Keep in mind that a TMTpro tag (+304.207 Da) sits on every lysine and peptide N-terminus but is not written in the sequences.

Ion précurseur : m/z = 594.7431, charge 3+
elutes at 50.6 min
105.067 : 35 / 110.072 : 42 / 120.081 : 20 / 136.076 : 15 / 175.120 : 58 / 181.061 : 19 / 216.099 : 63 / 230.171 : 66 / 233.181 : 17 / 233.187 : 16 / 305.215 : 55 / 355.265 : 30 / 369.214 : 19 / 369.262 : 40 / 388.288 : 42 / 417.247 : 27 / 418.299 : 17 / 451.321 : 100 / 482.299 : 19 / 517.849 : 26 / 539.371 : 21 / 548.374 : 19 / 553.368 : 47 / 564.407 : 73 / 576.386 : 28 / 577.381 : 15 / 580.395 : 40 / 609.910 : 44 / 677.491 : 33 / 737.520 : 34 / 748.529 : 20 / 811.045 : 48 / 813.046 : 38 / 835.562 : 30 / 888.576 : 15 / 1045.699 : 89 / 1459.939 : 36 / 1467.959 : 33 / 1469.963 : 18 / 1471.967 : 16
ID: KPLSAIIK [0.99]
Modified residues: only the fixed ones
Calculated mass: 1781.1960 Da
Precursor error: +6.4 ppm
Matched intensity: 44%
Bonds covered: 6 of 7
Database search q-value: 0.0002
Protein's organism: Mus musculus
Residues the ladder does not order: P2-L3
Identified fragments:
ion	m/z
intact tag	305.215
internal-PLSA	369.214
b1++	369.262
y1	451.321
internal-PLSAI	482.299
b4++	517.849
b5++	553.368
y2	564.407
b6++	609.910
y3	677.491
b1	737.520
y4	748.529
y5	835.562
y7	1045.699

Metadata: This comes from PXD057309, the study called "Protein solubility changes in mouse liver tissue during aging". Source organism: Mus musculus. Recorded for this sample: run type: fraction series; material: liver; fraction: 22. Digestion enzyme: trypsin. Peptides were fragmented with HCD and the spectra were recorded on Orbitrap Exploris 480.